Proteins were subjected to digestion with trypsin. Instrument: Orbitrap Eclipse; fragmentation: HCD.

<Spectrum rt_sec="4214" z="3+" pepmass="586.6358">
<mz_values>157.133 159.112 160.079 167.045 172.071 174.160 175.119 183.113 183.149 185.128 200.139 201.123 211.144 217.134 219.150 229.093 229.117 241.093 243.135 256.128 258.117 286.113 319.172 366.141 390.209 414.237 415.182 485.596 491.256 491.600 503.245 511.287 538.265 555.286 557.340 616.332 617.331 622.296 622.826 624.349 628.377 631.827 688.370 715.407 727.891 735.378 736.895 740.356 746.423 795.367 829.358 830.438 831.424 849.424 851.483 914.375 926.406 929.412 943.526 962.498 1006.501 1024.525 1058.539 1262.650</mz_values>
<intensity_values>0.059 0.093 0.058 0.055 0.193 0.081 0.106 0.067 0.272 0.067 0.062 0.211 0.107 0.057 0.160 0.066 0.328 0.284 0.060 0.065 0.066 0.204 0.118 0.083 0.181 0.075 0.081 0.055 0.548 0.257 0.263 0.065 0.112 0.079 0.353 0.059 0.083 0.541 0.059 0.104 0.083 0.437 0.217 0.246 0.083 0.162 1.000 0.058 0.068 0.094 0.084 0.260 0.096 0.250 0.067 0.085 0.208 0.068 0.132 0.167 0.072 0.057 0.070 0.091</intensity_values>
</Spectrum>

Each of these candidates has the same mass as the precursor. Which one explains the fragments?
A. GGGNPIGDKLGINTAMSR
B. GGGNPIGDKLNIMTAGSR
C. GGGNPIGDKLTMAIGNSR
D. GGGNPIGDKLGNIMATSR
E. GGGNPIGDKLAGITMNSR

B fits best. Counting the matched b and y ions gives 9 for A, 14 for B, 10 for C, 9 for D and 9 for E.

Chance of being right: 99%
Marked peaks: {"736.895": "y14++", "491.256": "y5+", "622.296": "y6+", "631.827": "y12++", "183.149": "PI-CO internal", "849.424": "y8+", "688.370": "y13++", "286.113": "b4+", "172.071": "b3+", "390.209": "y4+", "962.498": "y9+", "735.378": "y7+", "319.172": "y3+", "211.144": "PI internal", "175.119": "y1+", "1262.650": "y12+", "366.141": "b5-NH3+", "727.891": "y14-H2O++", "1006.501": "b11-NH3+", "229.093": "GGN internal", "258.117": "a4+", "511.287": "PIGDK internal", "622.826": "y12-H2O++"}